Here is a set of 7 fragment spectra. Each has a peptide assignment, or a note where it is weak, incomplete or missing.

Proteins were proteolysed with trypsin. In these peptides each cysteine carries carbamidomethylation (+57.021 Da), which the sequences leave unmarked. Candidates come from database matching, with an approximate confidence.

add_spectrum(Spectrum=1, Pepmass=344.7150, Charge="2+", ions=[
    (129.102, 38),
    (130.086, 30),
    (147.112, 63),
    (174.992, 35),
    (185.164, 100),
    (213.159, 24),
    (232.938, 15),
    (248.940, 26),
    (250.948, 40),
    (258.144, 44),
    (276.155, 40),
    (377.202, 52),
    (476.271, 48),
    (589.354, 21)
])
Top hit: VIAVSSL
ID confidence: about even
Close rivals: VLAVSSL (about even)
Mass alone cannot separate the I and L versions.
Assigned peaks for the leading candidate: 476.271: y5 | 589.354: y6 | 213.159: b2 | 185.164: a2 | 258.144: int. AVS

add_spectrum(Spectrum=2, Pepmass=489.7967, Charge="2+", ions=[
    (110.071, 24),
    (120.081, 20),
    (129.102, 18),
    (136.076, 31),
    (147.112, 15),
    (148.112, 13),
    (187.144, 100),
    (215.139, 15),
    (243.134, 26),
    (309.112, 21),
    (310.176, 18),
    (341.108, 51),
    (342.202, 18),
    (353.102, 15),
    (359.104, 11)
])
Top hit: LEVLTIYK
ID confidence: highly likely
Close rivals: none found
Assigned peaks: 147.112: y1 | 310.176: y2 | 243.134: b2 | 342.202: b3 | 129.102: y1-18 | 215.139: a2 | 136.076: imm. Y

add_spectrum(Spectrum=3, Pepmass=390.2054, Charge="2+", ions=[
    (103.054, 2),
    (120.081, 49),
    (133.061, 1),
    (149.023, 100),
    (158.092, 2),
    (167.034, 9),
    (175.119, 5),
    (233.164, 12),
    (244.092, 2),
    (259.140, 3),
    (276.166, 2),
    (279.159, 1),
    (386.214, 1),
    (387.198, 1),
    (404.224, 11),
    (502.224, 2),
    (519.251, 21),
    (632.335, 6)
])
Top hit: FISNGNK
ID confidence: highly likely
Close rivals: none found
Assigned peaks: 632.335: y6 | 519.251: b5 | 502.224: b5-17 | 233.164: a2 | 120.081: imm. F

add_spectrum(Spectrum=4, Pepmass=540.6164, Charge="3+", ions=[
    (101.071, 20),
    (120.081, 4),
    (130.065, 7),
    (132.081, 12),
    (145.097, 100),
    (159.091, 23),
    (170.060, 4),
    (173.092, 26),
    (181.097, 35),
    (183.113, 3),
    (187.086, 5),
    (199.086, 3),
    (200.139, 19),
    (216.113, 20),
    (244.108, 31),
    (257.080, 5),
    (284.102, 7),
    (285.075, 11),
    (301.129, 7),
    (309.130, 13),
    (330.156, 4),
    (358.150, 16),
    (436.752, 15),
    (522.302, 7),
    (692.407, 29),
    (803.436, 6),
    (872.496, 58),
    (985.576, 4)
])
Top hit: FGLVREAVDDTAGAAK
ID confidence: about even
Close rivals: none found
Assigned peaks: 145.097: y3^2 | 872.496: b8 | 436.752: b8^2 | 200.139: y2-18 | 187.086: b2-18 | 120.081: imm. F

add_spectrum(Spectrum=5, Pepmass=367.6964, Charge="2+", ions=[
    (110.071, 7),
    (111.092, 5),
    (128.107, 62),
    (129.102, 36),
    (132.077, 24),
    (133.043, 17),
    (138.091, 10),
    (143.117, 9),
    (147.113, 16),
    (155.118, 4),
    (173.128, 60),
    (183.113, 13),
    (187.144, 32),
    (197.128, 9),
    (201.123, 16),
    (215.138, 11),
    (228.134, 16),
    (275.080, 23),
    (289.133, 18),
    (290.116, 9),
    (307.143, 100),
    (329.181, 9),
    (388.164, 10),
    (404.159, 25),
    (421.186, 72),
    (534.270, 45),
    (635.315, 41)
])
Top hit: SLAGVCK
ID confidence: more likely than not
Close rivals: none found
Assigned peaks: 147.113: y1 | 307.143: y2 | 534.270: y5 | 201.123: b2 | 329.181: b4 | 129.102: y1-18 | 289.133: y2-18 | 290.116: y2-17 | 183.113: b2-18 | 173.128: a2 | 228.134: int. AGV | 388.164: int. AGVC | 133.043: imm. C(cam)

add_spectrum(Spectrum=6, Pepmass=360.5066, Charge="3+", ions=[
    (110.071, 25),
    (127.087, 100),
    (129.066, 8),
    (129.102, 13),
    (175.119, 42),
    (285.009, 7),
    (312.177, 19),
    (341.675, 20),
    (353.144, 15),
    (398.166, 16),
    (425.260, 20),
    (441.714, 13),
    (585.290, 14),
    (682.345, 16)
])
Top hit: no confident match

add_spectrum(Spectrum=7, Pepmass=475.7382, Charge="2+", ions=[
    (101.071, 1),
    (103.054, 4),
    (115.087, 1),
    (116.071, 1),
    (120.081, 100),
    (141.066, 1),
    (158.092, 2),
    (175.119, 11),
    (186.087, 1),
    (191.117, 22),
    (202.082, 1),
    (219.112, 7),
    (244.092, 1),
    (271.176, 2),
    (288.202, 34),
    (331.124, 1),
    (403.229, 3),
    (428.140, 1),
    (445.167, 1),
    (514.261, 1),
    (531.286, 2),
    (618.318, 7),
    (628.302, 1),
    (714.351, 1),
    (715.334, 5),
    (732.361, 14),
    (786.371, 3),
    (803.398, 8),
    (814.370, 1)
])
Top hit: FANAGDVTR
ID confidence: highly likely
Close rivals: none found
Assigned peaks: 175.119: y1 | 618.318: y6 | 732.361: y7 | 803.398: y8 | 219.112: b2 | 158.092: y1-17 | 714.351: y7-18 | 715.334: y7-17 | 786.371: y8-17 | 191.117: a2 | 186.087: int. AN | 244.092: int. AGD | 120.081: imm. F